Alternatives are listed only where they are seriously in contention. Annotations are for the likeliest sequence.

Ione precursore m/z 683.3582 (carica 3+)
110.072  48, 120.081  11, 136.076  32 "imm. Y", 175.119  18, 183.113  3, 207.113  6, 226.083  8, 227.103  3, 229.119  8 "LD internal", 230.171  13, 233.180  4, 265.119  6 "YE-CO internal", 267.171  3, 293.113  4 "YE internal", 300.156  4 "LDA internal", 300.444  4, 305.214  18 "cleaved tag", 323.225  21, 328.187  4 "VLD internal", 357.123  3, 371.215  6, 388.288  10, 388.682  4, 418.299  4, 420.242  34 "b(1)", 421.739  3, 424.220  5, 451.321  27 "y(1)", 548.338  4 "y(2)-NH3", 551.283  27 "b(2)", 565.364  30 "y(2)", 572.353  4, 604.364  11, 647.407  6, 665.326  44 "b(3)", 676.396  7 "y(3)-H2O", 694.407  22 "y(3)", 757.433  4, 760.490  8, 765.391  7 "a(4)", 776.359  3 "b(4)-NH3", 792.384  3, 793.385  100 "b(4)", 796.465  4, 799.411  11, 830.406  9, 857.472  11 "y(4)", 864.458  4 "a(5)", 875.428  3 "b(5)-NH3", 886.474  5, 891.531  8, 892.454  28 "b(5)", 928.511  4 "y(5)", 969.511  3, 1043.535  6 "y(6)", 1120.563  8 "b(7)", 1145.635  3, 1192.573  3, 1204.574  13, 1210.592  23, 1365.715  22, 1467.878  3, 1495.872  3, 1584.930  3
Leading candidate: [TMTpro]-DMNQVLDAYENK[TMTpro] (confidence 0.99)
Calculated monoisotopic mass: 2047.0541 Da | Bond coverage: 11 of 11 | Organism: Homo sapiens | Measured neutral mass: 2047.053 Da | Stretches of unproven order: none

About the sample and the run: Source organism: Homo sapiens. Protein cleavage by trypsin. Note that the instrument was Q Exactive HF-X. Peaks come from MaxQuant's processed lists, in which most multiply charged fragments are given as 1+.